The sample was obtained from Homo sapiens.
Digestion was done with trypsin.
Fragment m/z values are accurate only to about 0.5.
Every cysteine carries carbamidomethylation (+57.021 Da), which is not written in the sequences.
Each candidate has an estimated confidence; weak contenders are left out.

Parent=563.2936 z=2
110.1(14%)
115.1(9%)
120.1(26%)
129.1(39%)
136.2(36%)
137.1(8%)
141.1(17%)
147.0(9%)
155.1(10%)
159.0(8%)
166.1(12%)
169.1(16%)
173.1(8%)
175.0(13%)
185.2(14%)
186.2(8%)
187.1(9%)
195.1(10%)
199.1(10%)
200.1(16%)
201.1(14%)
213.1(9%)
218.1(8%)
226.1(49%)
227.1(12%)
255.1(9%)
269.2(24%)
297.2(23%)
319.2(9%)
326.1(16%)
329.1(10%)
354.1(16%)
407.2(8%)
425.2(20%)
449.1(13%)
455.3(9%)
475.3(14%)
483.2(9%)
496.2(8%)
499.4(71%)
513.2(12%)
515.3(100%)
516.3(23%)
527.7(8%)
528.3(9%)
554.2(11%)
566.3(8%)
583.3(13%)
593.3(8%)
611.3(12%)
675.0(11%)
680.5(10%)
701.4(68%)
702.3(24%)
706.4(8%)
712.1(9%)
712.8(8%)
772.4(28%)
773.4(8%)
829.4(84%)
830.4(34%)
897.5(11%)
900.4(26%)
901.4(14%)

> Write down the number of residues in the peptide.
Peptide length = 12 residues.

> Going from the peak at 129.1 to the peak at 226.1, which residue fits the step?
The gap comes to 97.0. The residue that fits is proline (P), residue mass 97.1.

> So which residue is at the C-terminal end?
Arginine [R].

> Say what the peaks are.
mz,ion
129.1,b2
159.0,imm W
175.0,y1
226.1,b3
269.2,a4
297.2,b4
319.2,y3
326.1,a5
354.1,b5
407.2,b6-H2O
425.2,b6
499.4,y10^2
515.3,y5
516.3,y5 13C
527.7,y11^2
554.2,precursor-H2O^2
593.3,b7-H2O
611.3,b7
701.4,y6
702.3,y6 13C
772.4,y7
773.4,y7 13C
829.4,y8
830.4,y8 13C
900.4,y9
901.4,y9 13C

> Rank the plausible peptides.
AGPAGAWPVGSR [firm]